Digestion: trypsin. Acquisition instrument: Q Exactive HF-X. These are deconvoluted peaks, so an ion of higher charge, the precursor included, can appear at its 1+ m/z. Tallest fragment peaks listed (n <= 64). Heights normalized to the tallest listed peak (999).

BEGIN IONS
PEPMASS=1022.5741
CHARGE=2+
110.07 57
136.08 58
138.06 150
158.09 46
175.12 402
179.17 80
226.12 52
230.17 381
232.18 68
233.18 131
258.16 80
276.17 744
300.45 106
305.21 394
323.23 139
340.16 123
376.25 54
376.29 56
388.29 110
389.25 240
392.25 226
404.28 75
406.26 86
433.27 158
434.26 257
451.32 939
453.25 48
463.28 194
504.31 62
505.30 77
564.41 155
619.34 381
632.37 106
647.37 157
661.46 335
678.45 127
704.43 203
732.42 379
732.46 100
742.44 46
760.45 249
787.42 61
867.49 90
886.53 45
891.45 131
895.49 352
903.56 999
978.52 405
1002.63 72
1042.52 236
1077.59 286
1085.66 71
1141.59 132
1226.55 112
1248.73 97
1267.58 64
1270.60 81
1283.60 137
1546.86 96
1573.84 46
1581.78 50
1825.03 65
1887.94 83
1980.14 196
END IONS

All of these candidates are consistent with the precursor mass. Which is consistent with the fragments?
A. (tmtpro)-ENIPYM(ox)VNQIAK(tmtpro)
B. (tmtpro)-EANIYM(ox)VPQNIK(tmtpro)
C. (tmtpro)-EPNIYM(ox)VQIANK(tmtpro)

The answer is (tmtpro)-EANIYM(ox)VPQNIK(tmtpro), option B. Matched fragment ions of the b and y series: 2 for A, 12 for B and 2 for C.

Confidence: 99%
Fragment assignments: y1 (451.32), y2 (564.41), y3 (678.45), y5 (903.56), y6 (1002.63), b1 (434.26), b2 (505.30), b3 (619.34), b4 (732.42), b5 (895.49), b6 (1042.52), b7 (1141.59), y5-NH3 (886.53), y7-CH4SO (1085.66), y8-CH4SO (1248.73), b6-CH4SO (978.52), b7-CH4SO (1077.59), a1 (406.26), a4 (704.43), a5 (867.49), internal-PQN (340.16), internal-PQNI (453.25), imm Y (136.08), tag ion (305.21)